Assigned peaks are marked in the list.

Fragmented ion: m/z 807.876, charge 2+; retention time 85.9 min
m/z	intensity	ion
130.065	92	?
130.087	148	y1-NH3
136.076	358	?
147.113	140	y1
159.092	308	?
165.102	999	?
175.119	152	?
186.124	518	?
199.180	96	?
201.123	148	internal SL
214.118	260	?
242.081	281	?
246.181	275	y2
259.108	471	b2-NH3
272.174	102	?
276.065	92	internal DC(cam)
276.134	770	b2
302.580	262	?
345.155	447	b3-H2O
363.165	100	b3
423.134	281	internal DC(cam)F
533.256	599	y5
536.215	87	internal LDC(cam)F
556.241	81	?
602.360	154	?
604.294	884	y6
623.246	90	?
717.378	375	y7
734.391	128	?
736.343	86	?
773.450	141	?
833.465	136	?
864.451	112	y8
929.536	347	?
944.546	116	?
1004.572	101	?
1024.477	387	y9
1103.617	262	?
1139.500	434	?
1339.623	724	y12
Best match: FQSLDC(cam)FLAGDDVK
Est. probability: 0.99
PTMs: carbamidomethylation on C6
Formula: C71H107N17O24S
Protein: Protein cbbY (KK1_029012, A0A151S3G2)
Measured neutral mass: 1613.737 Da
Stretches of unproven order: F1-Q2, L4-D5, G10-D12

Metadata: Material from Cajanus cajan was analysed. The sample was digested using trypsin. Acquisition was done on Q Exactive HF.